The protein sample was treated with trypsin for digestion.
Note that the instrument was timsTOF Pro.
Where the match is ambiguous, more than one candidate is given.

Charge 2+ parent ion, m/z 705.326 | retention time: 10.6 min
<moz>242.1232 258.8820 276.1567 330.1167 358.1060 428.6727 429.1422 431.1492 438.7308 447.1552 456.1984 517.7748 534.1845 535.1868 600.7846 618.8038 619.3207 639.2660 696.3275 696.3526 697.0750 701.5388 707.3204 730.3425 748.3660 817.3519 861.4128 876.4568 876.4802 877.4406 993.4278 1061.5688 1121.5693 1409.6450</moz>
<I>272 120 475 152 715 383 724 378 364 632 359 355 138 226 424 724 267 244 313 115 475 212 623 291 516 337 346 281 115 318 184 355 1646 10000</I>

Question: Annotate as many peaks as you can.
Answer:
276.1567 → y2
619.3207 → y5
748.3660 → y6
876.4568 → y7
438.7308 → y7^2
517.7748 → y9^2
1121.5693 → y10
618.8038 → y11^2
447.1552 → b4
534.1845 → b5
358.1060 → b3-H2O
429.1422 → b4-H2O
696.3275 → parent-H2O^2
1409.6450 → parent

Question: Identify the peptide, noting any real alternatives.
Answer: [Acetyl]-MDSASKEETLEK [99%]

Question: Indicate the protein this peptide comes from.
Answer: DASH complex subunit ASK1 (ASK1, P35734), residues 1 to 12.

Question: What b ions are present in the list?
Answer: b4 and b5.

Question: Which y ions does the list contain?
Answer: y2, y5, y6, y7, y9, y10 and y11.

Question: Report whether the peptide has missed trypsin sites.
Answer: Yes; the enzyme missed 1, after K6.